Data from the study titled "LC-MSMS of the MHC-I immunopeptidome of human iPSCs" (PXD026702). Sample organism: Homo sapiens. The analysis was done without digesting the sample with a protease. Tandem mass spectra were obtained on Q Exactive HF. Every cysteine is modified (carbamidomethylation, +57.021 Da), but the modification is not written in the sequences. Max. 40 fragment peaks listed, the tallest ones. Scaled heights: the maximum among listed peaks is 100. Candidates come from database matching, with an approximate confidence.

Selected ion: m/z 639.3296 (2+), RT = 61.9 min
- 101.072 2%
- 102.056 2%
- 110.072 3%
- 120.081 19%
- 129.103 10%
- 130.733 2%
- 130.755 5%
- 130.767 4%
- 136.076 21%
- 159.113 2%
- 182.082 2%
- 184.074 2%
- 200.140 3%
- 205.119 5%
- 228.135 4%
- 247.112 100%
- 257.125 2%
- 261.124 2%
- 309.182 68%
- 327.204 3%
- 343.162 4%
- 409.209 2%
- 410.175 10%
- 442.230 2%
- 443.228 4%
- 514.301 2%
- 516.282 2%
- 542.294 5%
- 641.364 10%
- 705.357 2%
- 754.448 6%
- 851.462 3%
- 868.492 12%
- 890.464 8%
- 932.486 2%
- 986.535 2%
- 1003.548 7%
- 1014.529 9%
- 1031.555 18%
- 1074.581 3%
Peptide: AKQDVVLNYPM
Assignment confidence: secure, 99%
Alternative assignments: none in contention
Modified residues: none
Elemental formula: C57H92N14O17S
Precursor mass error: -3.1 ppm
Intensity explained: 59%
Bonds covered: 7 of 10
Protein: 116 kDa U5 small nuclear ribonucleoprotein component (EFTUD2, Q15029)
Position in protein: 962-972
Species: Homo sapiens
Stretches of unproven order: A1-K2, Q3-D4, P10-M11
Ion assignments: [(101.072, "immonium Q"), (136.076, "immonium Y"), (200.140, "b2"), (228.135, "LN internal"), (247.112, "y2"), (261.124, "YP internal"), (327.204, "VLN internal"), (343.162, "QDV internal"), (410.175, "y3"), (442.230, "QDVV internal"), (443.228, "b4"), (514.301, "a5"), (516.282, "b9++"), (542.294, "b5"), (641.364, "b6"), (754.448, "b7"), (851.462, "b8-NH3"), (868.492, "b8"), (1014.529, "b9-NH3"), (1031.555, "b9")]